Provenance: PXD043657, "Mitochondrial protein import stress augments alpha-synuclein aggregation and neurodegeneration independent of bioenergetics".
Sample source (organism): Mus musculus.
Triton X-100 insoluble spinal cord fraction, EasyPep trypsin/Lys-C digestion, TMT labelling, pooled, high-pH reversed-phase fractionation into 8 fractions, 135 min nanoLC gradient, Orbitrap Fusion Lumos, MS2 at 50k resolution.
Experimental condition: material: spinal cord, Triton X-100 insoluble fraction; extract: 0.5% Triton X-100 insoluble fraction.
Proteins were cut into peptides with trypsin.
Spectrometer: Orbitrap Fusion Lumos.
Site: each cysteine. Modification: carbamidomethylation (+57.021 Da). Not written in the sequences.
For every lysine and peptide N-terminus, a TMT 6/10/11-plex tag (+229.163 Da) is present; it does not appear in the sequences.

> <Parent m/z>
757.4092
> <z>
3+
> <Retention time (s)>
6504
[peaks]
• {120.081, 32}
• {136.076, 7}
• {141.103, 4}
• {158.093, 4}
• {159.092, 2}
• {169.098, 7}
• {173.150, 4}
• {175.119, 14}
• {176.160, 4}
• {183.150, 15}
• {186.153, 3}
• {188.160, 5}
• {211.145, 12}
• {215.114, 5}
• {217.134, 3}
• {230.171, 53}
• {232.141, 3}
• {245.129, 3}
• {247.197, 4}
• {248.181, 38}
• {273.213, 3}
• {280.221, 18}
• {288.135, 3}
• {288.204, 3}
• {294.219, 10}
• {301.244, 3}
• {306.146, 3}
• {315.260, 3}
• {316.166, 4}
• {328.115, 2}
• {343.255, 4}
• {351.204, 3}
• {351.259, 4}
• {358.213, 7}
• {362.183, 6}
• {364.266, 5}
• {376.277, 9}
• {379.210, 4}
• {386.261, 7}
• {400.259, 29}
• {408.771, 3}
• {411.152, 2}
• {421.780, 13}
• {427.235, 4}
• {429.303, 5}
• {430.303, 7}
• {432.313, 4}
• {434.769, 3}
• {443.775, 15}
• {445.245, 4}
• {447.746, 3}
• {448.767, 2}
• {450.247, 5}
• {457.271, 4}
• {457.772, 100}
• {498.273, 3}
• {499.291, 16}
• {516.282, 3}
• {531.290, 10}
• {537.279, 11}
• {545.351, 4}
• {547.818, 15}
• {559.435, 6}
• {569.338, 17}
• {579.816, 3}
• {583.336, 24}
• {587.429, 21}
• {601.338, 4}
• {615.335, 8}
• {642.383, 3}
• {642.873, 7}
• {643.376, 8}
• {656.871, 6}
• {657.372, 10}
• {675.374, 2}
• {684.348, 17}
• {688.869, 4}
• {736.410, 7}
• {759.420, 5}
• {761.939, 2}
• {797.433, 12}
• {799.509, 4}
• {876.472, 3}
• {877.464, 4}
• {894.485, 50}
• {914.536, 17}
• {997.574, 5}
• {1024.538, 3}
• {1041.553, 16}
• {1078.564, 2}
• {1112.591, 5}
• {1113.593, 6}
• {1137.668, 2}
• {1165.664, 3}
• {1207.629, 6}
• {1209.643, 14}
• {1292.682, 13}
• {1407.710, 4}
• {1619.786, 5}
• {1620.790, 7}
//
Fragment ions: 120.081 immonium F | 141.103 internal PA-CO | 158.093 y1-NH3 | 169.098 internal PA | 175.119 y1 | 183.150 internal PL-CO | 211.145 internal PL | 215.114 y2-NH3 | 217.134 internal FP-CO | 230.171 intact tag | 232.141 y2 | 245.129 internal FP | 288.135 internal FSA-H2O | 294.219 b1++ | 306.146 internal FSA | 316.166 internal PAF | 328.115 internal PDD | 358.213 internal FPL | 362.183 y3-NH3 | 379.210 y3 | 400.259 b3++ | 445.245 internal PLFS | 447.746 y8++ | 448.767 b4-H2O++ | 450.247 y4 | 457.772 b4++ | 516.282 internal PLFSA | 531.290 b5++ | 537.279 y5 | 559.435 a1 | 579.816 b6++ | 587.429 b1 | 615.335 b7++ | 684.348 y6 | 688.869 b8++ | 797.433 y7 | 799.509 b3 | 876.472 y8-H2O | 877.464 y8-NH3 | 894.485 y8 | 914.536 b4 | 997.574 b5-CH4SO | 1041.553 y9 | 1112.591 y10 | 1113.593 y10 iso1 | 1165.664 b7-CH4SO | 1209.643 y11 | 1292.682 y12-CH4SO | 1407.710 y13-CH4SO | 1619.786 y15-CH4SO | 1620.790 y15-CH4SO iso1
Match: KPDDM(ox)PAFPLFSAFGR (very high)
Elemental formula: C100[13C]8H162N22[15N]2O27S; Error: +3.8 ppm; Share of listed intensity explained: 64%; Bond coverage: 14 of 15; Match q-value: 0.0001; Organism: Mus musculus; Measured neutral mass: 2269.206 Da